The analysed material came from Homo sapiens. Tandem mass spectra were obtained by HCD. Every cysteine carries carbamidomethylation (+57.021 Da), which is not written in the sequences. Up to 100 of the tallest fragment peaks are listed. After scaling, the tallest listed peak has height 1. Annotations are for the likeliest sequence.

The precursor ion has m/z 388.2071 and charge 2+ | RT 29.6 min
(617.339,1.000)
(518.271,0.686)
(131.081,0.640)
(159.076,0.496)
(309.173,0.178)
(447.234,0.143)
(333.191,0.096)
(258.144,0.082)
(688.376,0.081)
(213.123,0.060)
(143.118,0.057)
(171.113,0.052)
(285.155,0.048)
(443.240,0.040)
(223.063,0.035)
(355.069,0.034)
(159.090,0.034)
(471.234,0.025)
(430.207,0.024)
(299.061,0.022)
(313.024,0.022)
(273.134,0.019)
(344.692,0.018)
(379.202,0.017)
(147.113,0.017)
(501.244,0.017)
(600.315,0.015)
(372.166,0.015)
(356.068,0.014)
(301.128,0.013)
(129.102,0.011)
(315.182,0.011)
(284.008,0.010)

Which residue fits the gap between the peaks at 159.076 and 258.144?
The two peaks differ by 99.068; this matches valine (V), residue mass 99.068.

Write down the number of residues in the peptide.
7 residues.

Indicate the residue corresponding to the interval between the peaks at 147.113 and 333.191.
The observed gap, 186.078, agrees with the residue mass of tryptophan (W), 186.079.

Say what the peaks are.
* 129.102 = y1-18
* 131.081 = a2
* 143.118 = internal AV-28
* 147.113 = y1
* 159.076 = b2
* 159.090 = W immonium
* 171.113 = internal AV
* 258.144 = b3
* 273.134 = internal NW-28
* 285.155 = internal VAN
* 301.128 = internal NW
* 309.173 = y5^2+
* 315.182 = y2-18
* 333.191 = y2
* 344.692 = y6^2+
* 372.166 = internal ANW
* 379.202 = prec-18^2+
* 430.207 = y3-17
* 447.234 = y3
* 471.234 = internal VANW
* 501.244 = y4-17
* 518.271 = y4
* 600.315 = y5-17
* 617.339 = y5
* 688.376 = y6

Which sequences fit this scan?
1) SAVANWK	99%

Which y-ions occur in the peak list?
y1, y2, y3, y4, y5 and y6.

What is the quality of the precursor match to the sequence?
The calculated m/z equals 388.2085; accordingly, the error equals -3.6 ppm.

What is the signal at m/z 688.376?
m/z 688.376 = y6; the last 6 residues (AVANWK), charge 1+.

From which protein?
C-Jun-amino-terminal kinase-interacting protein 3 (MAPK8IP3, Q9UPT6), residues 984 to 990.